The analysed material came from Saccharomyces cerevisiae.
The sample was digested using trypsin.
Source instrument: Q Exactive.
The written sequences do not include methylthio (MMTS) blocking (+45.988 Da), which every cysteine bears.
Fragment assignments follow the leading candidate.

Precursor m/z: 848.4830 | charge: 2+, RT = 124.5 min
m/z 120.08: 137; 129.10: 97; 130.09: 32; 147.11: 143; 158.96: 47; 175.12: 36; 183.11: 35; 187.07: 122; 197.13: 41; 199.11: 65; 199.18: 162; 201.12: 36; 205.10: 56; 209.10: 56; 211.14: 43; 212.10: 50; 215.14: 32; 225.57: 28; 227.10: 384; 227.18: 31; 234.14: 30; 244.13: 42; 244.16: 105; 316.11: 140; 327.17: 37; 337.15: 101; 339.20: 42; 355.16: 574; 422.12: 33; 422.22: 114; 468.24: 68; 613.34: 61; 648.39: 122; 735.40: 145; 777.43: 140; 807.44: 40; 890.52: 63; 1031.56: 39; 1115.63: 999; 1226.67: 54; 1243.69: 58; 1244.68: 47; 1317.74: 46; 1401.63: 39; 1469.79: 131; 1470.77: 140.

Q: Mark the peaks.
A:
147.11 → y1
234.14 → y2
422.22 → y4
648.39 → y6
777.43 → y7
890.52 → y8
1115.63 → y10
1243.69 → y11
1469.79 → y13
735.40 → y13++
227.18 → b2
129.10 → y1-H2O
130.09 → y1-NH3
1226.67 → y11-NH3
613.34 → y11-H2O++
199.18 → a2
183.11 → internal-LS-H2O
199.11 → internal-PE-CO
201.12 → internal-LS
211.14 → internal-LP
227.10 → internal-PE
337.15 → internal-PEQ-H2O
339.20 → internal-PQL
355.16 → internal-PEQ
468.24 → internal-LPEQ

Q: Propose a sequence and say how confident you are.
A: ILPEQPQLELLSTSK, very high, 99%

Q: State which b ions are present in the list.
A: b2.

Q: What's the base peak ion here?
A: Ion y10 is the peak at m/z 1115.63: the last 10 residues (PQLELLSTSK), charge 1+.

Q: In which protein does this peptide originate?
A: Trafficking protein particle complex II-specific subunit 120 (TRS120, Q04183), residues 843 to 857.